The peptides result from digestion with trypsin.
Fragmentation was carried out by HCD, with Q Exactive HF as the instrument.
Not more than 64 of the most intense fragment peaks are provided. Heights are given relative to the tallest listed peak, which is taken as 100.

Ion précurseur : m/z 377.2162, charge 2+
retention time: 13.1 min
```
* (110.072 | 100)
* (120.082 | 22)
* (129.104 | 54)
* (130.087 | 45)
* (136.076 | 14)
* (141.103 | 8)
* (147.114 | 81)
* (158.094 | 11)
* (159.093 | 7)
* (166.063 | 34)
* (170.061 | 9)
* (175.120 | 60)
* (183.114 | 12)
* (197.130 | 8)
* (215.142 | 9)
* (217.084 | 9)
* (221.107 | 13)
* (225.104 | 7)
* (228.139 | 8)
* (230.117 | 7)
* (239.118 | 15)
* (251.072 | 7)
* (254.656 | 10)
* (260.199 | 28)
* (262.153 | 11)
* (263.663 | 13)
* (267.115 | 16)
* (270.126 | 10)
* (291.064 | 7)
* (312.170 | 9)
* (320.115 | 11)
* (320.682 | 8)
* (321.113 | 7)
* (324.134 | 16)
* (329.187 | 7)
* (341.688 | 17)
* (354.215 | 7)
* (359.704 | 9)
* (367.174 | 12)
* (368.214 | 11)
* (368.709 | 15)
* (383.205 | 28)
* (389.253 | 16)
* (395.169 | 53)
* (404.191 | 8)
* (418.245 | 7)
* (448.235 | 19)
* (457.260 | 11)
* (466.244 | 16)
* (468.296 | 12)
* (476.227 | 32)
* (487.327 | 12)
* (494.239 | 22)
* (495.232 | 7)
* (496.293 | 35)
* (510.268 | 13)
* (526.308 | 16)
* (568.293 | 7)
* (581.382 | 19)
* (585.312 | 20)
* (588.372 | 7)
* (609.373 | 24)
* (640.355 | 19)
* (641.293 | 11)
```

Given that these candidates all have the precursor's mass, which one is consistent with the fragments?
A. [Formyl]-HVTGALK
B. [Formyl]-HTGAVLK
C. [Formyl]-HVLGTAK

B fits best.

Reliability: very likely, 90%
Peak assignments: 147.114 y1 | 260.199 y2 | 487.327 y5 | 588.372 y6 | 166.063 b1 | 267.115 b2 | 324.134 b3 | 395.169 b4 | 494.239 b5 | 129.104 y1-H2O | 130.087 y1-NH3 | 476.227 b5-H2O | 239.118 a2 | 367.174 a4 | 466.244 a5 | 368.214 p-H2O(2+) | 368.709 p-NH3(2+) | 230.117 internal-TGA | 329.187 internal-TGAV | 110.072 H immonium